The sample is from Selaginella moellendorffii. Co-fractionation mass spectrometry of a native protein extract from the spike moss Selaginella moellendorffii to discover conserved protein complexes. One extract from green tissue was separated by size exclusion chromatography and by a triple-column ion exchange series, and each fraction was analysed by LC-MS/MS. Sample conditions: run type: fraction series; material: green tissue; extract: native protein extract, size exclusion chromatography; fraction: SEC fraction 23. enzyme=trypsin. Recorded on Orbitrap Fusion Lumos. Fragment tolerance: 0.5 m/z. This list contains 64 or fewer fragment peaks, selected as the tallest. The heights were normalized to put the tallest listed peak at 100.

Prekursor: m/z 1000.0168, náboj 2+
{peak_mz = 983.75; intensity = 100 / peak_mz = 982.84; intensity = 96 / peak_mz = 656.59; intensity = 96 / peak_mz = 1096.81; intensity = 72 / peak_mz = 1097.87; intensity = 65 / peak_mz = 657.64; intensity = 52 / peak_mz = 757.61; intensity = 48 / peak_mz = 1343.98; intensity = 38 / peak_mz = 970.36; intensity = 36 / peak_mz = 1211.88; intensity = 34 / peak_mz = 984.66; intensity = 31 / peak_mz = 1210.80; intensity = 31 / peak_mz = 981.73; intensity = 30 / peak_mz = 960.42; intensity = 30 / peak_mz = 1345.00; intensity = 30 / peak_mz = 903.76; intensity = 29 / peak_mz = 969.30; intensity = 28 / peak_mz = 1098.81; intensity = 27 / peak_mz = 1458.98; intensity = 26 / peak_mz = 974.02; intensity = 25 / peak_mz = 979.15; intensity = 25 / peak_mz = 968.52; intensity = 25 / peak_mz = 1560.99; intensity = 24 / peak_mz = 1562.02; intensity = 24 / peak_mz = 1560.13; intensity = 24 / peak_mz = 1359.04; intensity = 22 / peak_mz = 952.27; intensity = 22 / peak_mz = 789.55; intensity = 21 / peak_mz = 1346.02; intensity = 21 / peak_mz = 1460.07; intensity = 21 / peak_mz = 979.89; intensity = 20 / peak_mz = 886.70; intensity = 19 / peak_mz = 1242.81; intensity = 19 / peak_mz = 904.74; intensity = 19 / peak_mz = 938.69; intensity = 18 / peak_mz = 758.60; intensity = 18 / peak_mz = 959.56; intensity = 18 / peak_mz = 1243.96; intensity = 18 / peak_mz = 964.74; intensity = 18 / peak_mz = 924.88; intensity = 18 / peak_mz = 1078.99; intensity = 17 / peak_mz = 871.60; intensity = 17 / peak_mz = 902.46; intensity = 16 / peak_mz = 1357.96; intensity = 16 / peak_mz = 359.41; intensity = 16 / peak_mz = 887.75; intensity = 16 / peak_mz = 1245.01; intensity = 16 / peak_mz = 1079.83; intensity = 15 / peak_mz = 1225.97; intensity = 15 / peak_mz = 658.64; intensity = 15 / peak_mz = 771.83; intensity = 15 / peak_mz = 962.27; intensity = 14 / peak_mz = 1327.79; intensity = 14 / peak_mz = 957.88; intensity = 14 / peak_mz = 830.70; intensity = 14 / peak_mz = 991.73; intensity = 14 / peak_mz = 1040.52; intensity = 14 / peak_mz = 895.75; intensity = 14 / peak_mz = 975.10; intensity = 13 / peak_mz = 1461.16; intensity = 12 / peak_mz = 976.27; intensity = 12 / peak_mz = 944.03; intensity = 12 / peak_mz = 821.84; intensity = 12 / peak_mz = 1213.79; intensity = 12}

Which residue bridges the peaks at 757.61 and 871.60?
The gap amounts to 113.99; the matching residue is asparagine (N) at residue mass 114.04.

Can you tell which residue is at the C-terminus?
Arginine, written R.

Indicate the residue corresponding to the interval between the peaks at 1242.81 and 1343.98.
The step is 101.17; threonine (T) has residue mass 101.05 and matches it.

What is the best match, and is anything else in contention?
#1 IGAVVTTM[Oxidation]NPQNTPAEIAR (0.99)

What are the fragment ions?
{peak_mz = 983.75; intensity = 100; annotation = b10-NH3 / peak_mz = 982.84; intensity = 96; annotation = none / peak_mz = 656.59; intensity = 96; annotation = y6 / peak_mz = 1096.81; intensity = 72; annotation = y10 / peak_mz = 1097.87; intensity = 65; annotation = none / peak_mz = 657.64; intensity = 52; annotation = y6+i / peak_mz = 757.61; intensity = 48; annotation = y7 / peak_mz = 1343.98; intensity = 38; annotation = b13 / peak_mz = 970.36; intensity = 36; annotation = none / peak_mz = 1211.88; intensity = 34; annotation = none / peak_mz = 984.66; intensity = 31; annotation = b10-NH3+i / peak_mz = 1210.80; intensity = 31; annotation = y11 / peak_mz = 981.73; intensity = 30; annotation = none / peak_mz = 960.42; intensity = 30; annotation = none / peak_mz = 1345.00; intensity = 30; annotation = b13+i / peak_mz = 903.76; intensity = 29; annotation = b9 / peak_mz = 969.30; intensity = 28; annotation = none / peak_mz = 1098.81; intensity = 27; annotation = none / peak_mz = 1458.98; intensity = 26; annotation = y13 / peak_mz = 974.02; intensity = 25; annotation = none / peak_mz = 979.15; intensity = 25; annotation = none / peak_mz = 968.52; intensity = 25; annotation = none / peak_mz = 1560.99; intensity = 24; annotation = none / peak_mz = 1562.02; intensity = 24; annotation = none / peak_mz = 1560.13; intensity = 24; annotation = none / peak_mz = 1359.04; intensity = 22; annotation = none / peak_mz = 952.27; intensity = 22; annotation = none / peak_mz = 789.55; intensity = 21; annotation = b8 / peak_mz = 1346.02; intensity = 21; annotation = none / peak_mz = 1460.07; intensity = 21; annotation = y13+i / peak_mz = 979.89; intensity = 20; annotation = none / peak_mz = 886.70; intensity = 19; annotation = b9-NH3 / peak_mz = 1242.81; intensity = 19; annotation = b12 / peak_mz = 904.74; intensity = 19; annotation = b9+i / peak_mz = 938.69; intensity = 18; annotation = none / peak_mz = 758.60; intensity = 18; annotation = y7+i / peak_mz = 959.56; intensity = 18; annotation = none / peak_mz = 1243.96; intensity = 18; annotation = b12+i / peak_mz = 964.74; intensity = 18; annotation = none / peak_mz = 924.88; intensity = 18; annotation = none / peak_mz = 1078.99; intensity = 17; annotation = none / peak_mz = 871.60; intensity = 17; annotation = y8 / peak_mz = 902.46; intensity = 16; annotation = none / peak_mz = 1357.96; intensity = 16; annotation = y12 / peak_mz = 359.41; intensity = 16; annotation = y3 / peak_mz = 887.75; intensity = 16; annotation = none / peak_mz = 1245.01; intensity = 16; annotation = none / peak_mz = 1079.83; intensity = 15; annotation = none / peak_mz = 1225.97; intensity = 15; annotation = none / peak_mz = 658.64; intensity = 15; annotation = none / peak_mz = 771.83; intensity = 15; annotation = none / peak_mz = 962.27; intensity = 14; annotation = none / peak_mz = 1327.79; intensity = 14; annotation = none / peak_mz = 957.88; intensity = 14; annotation = none / peak_mz = 830.70; intensity = 14; annotation = none / peak_mz = 991.73; intensity = 14; annotation = none / peak_mz = 1040.52; intensity = 14; annotation = none / peak_mz = 895.75; intensity = 14; annotation = none / peak_mz = 975.10; intensity = 13; annotation = none / peak_mz = 1461.16; intensity = 12; annotation = none / peak_mz = 976.27; intensity = 12; annotation = none / peak_mz = 944.03; intensity = 12; annotation = none / peak_mz = 821.84; intensity = 12; annotation = none / peak_mz = 1213.79; intensity = 12; annotation = none}

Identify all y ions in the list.
y3, y6, y7, y8, y10, y11, y12 and y13.

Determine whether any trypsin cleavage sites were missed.
There are none.